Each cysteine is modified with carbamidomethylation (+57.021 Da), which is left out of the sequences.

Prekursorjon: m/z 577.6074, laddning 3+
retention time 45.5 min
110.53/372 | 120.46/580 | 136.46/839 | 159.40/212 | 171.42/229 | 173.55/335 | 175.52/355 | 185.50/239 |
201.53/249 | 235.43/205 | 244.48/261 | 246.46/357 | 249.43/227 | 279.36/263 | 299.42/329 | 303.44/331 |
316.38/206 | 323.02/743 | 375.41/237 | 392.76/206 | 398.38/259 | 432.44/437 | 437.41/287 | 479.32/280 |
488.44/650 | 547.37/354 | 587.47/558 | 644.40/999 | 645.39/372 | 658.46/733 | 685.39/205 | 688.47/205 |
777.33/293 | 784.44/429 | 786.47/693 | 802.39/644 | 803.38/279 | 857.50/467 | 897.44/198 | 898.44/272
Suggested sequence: TGFYM[+15.9949]SLIGTPDEQR [very strong, 99%]
Modifications: oxidation on M5; Theoretical neutral mass: 1729.7981 Da; Protein: S-ribosylhomocysteine lyase (luxS, Q8X902); Observed mass: 1729.800 Da; Stretches of unproven order: T1-G2, F3-Y4, M5-I8, G9-T10
Ion assignments: 644.40 [y5]; 136.46 [immonium Y]; 323.02 [y5 2+]; 802.39 [y7]; 120.46 [immonium F]; 432.44 [y3]; 645.39 [y5 isotope]; 175.52 [y1]; 547.37 [y4]; 303.44 [y2]; 803.38 [y7 isotope]; 159.40 [b2]; 685.39 [b6-H2O]; 235.43 [b4 2+]

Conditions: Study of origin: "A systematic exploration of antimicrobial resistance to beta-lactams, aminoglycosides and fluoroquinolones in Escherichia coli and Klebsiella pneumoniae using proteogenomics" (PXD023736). Sample species: Escherichia coli. Conditions of this sample: material: cell pellet; medium: Mueller-Hinton II broth; time: overnight culture. Digestion protease: trypsin. The instrument in this experiment was Orbitrap Fusion Lumos; ions were fragmented by HCD. Expect fragment mass errors of up to 0.5 m/z.